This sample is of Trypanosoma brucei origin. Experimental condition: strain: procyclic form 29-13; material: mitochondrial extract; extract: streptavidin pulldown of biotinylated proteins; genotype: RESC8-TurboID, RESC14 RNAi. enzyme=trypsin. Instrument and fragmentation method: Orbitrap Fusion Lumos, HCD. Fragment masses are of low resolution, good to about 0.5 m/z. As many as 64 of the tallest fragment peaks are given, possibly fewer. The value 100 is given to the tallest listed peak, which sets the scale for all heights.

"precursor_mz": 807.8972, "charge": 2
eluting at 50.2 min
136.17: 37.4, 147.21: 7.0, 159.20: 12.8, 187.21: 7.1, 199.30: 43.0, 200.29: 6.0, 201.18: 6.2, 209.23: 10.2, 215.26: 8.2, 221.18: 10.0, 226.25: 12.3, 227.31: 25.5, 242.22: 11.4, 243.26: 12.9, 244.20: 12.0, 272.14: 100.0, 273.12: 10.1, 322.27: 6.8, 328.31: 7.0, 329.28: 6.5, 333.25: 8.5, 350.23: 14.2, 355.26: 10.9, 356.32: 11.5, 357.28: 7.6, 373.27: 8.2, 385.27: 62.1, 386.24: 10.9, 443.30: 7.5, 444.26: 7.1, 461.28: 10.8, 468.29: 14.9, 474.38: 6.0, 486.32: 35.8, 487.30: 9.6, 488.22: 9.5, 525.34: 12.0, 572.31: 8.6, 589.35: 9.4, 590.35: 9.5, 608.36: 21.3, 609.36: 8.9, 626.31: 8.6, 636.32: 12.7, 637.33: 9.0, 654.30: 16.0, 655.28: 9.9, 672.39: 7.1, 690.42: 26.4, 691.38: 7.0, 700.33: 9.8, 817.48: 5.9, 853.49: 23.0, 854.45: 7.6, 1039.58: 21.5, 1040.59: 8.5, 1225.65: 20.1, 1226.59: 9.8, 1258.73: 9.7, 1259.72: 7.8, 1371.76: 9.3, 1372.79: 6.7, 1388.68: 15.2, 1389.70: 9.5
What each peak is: 147.21 = y1, 333.25 = y3, 461.28 = y4, 589.35 = y5, 690.42 = y6, 853.49 = y7, 1039.58 = y8, 1225.65 = y10, 1388.68 = y11, 227.31 = b2, 443.30 = y4-H2O, 572.31 = y5-NH3, 672.39 = y6-H2O, 209.23 = b2-H2O, 199.30 = a2, 136.17 = imm Y, 159.20 = imm W, 691.38 = y6 M+1, 854.45 = y7 M+1, 1040.59 = y8 M+1, 1226.59 = y10 M+1, 1389.70 = y11 M+1
Rank 1: LLYGEWYTQQADK 99%
Calculated monoisotopic mass: 1613.7726 Da
Mass error: +4.5 ppm
Bond coverage: 9 of 12
Neutral mass: 1613.780 Da
Residues whose order the peaks leave open: G4-E5, A11-D12